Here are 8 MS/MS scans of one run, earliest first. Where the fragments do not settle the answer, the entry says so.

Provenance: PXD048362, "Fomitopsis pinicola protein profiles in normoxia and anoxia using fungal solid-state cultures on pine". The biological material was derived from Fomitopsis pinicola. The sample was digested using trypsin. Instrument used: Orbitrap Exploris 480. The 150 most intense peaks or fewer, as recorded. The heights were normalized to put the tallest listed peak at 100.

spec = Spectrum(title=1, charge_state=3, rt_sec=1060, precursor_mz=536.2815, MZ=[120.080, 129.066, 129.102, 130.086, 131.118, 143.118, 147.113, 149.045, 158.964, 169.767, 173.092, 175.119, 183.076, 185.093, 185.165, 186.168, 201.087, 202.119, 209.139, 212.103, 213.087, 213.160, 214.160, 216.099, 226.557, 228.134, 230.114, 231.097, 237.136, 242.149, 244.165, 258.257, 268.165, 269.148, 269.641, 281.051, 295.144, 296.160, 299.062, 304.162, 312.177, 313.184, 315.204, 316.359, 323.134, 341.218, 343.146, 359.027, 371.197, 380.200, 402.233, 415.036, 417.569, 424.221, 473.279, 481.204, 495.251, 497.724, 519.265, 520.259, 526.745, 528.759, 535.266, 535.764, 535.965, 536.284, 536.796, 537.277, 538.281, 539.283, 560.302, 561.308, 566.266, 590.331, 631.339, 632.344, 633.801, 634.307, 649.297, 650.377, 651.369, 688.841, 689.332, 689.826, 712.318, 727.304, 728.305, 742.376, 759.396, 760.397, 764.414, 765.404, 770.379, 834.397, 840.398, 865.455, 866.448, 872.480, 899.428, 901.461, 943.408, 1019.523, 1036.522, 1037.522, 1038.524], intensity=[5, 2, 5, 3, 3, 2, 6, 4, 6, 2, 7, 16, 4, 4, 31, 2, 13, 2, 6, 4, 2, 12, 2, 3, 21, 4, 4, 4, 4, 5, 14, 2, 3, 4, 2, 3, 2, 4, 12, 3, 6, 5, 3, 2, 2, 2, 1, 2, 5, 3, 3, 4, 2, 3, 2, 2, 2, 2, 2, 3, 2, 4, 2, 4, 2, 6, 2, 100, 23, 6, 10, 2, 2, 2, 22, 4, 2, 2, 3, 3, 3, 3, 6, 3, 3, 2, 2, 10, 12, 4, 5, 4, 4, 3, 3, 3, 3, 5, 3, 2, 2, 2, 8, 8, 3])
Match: IVQTQGNTN[Deamidated]IPQHR, 45%; IVQTQGN[Deamidated]TNIPQHR, 35%; IVQTQ[Deamidated]GNTNIPQHR, 15%
These differ only in where the modification sits.
Fragment annotation under the best match: 185.17 [a2+] | 175.12 [y1+] | 213.16 [b2+] | 1037.52 [y9+] | 312.18 [y2+] | 536.28 [precursor+++] | 689.33 [y12-NH3++] | 765.40 [y6+] | 269.15 [y4++] | 866.45 [y7+] | 688.84 [y12-H2O++] | 650.38 [y5+] | 520.26 [y4-NH3+] | 1038.52 [y9+ isotope] | 519.27 [y9++] | 633.80 [y11++] | 186.17 [a2+ isotope] | 634.31 [y11++ isotope] | 341.22 [b3+]

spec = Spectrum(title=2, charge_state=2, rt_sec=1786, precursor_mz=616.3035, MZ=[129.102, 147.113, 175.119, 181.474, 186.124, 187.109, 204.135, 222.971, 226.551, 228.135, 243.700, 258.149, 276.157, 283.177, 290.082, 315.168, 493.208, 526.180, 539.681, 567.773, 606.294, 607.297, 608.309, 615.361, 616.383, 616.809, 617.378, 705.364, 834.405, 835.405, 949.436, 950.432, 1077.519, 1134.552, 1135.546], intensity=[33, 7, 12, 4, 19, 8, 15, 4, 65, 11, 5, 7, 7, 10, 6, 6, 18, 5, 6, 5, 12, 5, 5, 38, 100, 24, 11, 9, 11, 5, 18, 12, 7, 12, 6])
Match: PGKDEVIC[Carbamidomethyl]EGK, 99%
Fragment annotation: 129.10 [y1-H2O+] | 186.12 [y2-H2O+] | 493.21 [y4+] | 949.44 [y8+] | 204.14 [y2+] | 950.43 [y8+ isotope] | 606.29 [y5+] | 1134.55 [y10+] | 834.41 [y7+] | 283.18 [b3+] | 705.36 [y6+] | 187.11 [y2-NH3+] | 1077.52 [y9+] | 147.11 [y1+] | 1135.55 [y10+ isotope] | 290.08 [internal C[Carbamidomethyl]E] | 315.17 [y3-H2O+] | 607.30 [y5+ isotope] | 835.41 [y7+ isotope] | 567.77 [y10++] | 608.31 [b6-H2O+]

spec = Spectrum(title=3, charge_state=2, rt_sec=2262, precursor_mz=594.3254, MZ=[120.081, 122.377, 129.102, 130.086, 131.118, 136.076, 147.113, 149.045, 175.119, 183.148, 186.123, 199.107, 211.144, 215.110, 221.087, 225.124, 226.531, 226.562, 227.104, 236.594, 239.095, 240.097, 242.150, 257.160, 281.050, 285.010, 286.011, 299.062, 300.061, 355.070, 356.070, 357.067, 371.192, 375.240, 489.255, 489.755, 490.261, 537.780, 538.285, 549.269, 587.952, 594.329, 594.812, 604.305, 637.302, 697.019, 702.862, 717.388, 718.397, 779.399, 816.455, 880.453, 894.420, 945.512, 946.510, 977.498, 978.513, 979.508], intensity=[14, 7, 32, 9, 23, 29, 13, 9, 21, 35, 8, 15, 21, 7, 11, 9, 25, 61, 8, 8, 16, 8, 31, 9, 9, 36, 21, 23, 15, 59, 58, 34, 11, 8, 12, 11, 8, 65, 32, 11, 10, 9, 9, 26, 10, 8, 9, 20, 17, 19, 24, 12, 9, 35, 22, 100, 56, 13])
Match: LQEVLGGDTVR isolated at M+1, 99%
Fragment annotation: 242.15 [b2+] | 604.31 [y6+] | 816.46 [y8+] | 175.12 [y1+] | 717.39 [y7+] | 718.40 [y7+ isotope] | 371.19 [b3+] | 257.16 [y2-NH3+] | 225.12 [b2-NH3+]

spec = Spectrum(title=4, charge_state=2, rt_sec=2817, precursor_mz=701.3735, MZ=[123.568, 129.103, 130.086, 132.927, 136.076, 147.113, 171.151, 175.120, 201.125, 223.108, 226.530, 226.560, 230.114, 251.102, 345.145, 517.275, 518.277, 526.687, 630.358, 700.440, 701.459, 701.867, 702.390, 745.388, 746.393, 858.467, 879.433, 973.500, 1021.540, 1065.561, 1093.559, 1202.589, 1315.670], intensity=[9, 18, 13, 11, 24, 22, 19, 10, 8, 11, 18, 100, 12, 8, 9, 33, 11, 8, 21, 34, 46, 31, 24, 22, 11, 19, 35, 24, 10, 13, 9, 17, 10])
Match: VVTQDLDLPSSAR isolated at M+1, 99%
Fragment annotation: 517.28 [y5+] | 973.50 [y9+] | 745.39 [y7+] | 630.36 [y6+] | 858.47 [y8+] | 171.15 [a2+] | 1202.59 [y11+] | 518.28 [y5+ isotope] | 746.39 [y7+ isotope] | 175.12 [y1+]

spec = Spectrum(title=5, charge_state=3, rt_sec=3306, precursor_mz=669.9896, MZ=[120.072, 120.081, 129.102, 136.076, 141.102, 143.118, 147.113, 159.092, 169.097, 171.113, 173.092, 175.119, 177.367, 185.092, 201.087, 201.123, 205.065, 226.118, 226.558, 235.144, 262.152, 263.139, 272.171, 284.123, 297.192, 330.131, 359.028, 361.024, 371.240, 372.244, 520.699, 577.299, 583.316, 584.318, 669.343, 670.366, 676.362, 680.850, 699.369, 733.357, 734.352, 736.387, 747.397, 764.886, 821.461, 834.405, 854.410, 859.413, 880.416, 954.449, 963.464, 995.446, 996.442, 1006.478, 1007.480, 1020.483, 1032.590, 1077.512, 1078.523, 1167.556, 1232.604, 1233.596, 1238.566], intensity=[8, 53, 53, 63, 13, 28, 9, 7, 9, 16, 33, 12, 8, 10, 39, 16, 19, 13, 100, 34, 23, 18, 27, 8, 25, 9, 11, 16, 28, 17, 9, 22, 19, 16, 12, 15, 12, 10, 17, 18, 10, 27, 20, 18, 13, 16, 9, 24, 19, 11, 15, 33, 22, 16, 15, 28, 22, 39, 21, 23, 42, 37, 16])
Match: AEYDPAKPC[Carbamidomethyl]VEAVLDSSR isolated at M+1, 99%
Fragment annotation: 136.08 [immonium Y] | 1232.60 [y11+] | 201.09 [b2+] | 173.09 [a2+] | 297.19 [internal PAK] | 859.41 [y8-NH3+] | 262.15 [y2+] | 577.30 [y5+] | 747.40 [y7+] | 764.89 [y14++] | 175.12 [y1+] | 676.36 [y6+] | 680.85 [y12++] | 854.41 [b8-H2O+] | 284.12 [internal DPA]

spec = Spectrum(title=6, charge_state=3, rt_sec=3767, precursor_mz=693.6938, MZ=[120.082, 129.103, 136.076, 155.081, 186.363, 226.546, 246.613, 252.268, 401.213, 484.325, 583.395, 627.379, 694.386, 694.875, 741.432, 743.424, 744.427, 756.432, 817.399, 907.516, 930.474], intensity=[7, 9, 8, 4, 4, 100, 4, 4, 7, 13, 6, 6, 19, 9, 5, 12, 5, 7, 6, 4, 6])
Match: KSETEELIYTQEIIPER isolated at M+1, 90%
Fragment annotation: 136.08 [immonium Y] | 401.21 [y3+] | 756.43 [y6+] | 817.40 [b7+] | 930.47 [b8+] | 627.38 [y5+]

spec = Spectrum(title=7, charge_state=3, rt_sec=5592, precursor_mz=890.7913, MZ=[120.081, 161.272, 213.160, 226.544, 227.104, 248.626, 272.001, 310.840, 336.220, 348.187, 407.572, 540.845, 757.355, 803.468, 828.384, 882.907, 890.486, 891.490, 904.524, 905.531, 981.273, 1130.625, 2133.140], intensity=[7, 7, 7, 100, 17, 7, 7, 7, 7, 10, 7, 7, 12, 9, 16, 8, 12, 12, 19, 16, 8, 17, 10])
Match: RLYIGSITPEINEQNLADFFNSK isolated at M+1, 90%
Fragment annotation: 904.52 [b8+] | 1130.63 [b10+] | 828.38 [y7+] | 905.53 [b8+ isotope] | 757.36 [y6+] | 348.19 [y3+] | 803.47 [b7+] | 120.08 [immonium F]

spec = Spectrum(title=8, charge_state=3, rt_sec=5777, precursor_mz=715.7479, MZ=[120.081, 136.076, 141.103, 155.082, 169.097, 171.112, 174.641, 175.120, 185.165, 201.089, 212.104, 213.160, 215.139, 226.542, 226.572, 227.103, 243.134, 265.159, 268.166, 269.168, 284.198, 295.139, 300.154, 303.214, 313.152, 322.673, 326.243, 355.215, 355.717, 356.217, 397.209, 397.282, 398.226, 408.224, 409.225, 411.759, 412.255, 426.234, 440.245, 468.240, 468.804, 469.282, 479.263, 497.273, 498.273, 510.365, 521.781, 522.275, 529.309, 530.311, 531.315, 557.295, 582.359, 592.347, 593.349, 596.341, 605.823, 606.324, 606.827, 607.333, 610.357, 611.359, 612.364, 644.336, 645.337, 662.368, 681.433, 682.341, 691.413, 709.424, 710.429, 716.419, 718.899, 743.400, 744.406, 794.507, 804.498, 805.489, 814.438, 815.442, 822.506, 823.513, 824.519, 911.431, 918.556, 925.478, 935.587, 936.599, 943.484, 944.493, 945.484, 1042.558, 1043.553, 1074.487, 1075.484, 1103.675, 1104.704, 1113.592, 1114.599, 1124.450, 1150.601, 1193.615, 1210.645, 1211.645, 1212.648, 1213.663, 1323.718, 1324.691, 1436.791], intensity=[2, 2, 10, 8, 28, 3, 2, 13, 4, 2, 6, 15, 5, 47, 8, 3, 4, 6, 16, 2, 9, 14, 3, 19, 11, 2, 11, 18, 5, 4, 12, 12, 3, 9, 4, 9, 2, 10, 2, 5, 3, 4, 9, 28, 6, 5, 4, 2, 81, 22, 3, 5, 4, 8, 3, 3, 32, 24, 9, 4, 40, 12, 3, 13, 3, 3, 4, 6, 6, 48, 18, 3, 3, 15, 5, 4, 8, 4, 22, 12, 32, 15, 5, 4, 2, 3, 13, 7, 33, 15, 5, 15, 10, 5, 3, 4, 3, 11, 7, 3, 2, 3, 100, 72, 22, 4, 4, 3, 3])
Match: NPTIAILVAIMMLAFVRNR isolated at M+2, 90%
Fragment annotation: 610.36 [b6+] | 822.51 [b8+] | 497.27 [b5+] | 823.51 [b8+ isotope] | 295.14 [b3-H2O+] | 175.12 [y1+] | 611.36 [b6+ isotope] | 397.28 [internal AILV] | 326.24 [internal ILV] | 313.15 [b3+] | 426.23 [b4+] | 284.20 [internal LVA] | 479.26 [b5-H2O+] | 408.22 [b4-H2O+] | 804.50 [b8-H2O+] | 592.35 [b6-H2O+] | 498.27 [b5+ isotope] | 212.10 [b2+] | 824.52 [b8+ 2nd isotope] | 805.49 [b8-NH3+] | 582.36 [a6+] | 409.23 [b4-H2O+ isotope] | 469.28 [a5+] | 593.35 [b6-H2O+ isotope] | 612.36 [b6+ 2nd isotope] | 120.08 [immonium F]